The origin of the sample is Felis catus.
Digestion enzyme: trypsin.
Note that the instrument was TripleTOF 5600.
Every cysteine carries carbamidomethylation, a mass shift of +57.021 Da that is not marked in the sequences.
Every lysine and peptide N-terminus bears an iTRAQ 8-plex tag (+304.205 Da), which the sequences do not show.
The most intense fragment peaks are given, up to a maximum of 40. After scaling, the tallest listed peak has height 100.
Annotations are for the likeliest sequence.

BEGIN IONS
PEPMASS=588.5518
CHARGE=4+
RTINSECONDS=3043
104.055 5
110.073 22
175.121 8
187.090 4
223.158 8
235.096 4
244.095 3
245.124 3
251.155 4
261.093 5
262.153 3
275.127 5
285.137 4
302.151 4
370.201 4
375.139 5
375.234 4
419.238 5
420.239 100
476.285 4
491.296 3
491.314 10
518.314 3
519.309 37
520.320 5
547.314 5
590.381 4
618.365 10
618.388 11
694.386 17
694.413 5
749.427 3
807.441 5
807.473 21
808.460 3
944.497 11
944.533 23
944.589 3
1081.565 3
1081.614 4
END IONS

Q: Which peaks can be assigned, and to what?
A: y1 +R at 175.121, y2 +S at 262.153, y3 +L at 375.234, y4 +T at 476.285, y5 +A at 547.314, y6 +F at 694.386, y7 +I at 807.473, y8 +H at 944.533, b1 +D at 420.239, b2 +V at 519.309, b3 +V at 618.365, b4 +M at 749.427, y2-NH3 at 245.124, a2 at 491.314, a3 at 590.381, int. EN at 244.095, int. ME at 261.093, int. HH at 275.127, int. FH at 285.137, imm M at 104.055, imm H at 110.073

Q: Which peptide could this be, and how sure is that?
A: DVVMMENFHHIFATLSR
P(correct): 0.99

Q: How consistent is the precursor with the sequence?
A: Using the theoretical m/z of 588.5540, one obtains an error of -3.7 ppm.

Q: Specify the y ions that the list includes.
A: y1, y2, y3, y4, y5, y6, y7 and y8.

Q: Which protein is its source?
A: Exocyst complex component Sec3 PIP2-binding N-terminal domain-containing protein (EXOC1, A0ABI7W1P4), residues 751 to 767.